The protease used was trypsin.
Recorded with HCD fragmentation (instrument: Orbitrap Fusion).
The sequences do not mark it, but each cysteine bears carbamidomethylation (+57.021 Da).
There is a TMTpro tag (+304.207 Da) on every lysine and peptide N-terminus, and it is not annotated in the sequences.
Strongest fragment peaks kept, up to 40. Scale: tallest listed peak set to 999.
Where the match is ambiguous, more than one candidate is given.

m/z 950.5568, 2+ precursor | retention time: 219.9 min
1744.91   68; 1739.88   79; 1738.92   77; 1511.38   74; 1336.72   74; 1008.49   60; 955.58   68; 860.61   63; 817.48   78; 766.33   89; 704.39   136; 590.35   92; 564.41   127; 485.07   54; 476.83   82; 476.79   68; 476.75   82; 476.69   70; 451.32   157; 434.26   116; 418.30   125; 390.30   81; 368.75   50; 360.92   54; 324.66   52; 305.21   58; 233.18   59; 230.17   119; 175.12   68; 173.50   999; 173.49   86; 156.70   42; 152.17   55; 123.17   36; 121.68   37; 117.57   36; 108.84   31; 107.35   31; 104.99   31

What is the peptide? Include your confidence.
{"EGVNIQYLDLK": "near certain"}

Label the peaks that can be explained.
mz,ion
451.32,y(1)
704.39,b(4)
564.41,y(2)
434.26,b(1)
590.35,b(3)
817.48,b(5)
1336.72,b(9)
955.58,y(5)
305.21,whole tag

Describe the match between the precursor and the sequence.
The computed m/z is 950.5554; the error is therefore +1.5 ppm.

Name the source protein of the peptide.
Nuclear pore complex protein Nup133 (Nup133, Q8R0G9), residues 335 to 345.

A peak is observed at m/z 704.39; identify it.
The signal at m/z 704.39 is annotated b(4): the first 4 residues (EGVN), charge 1+.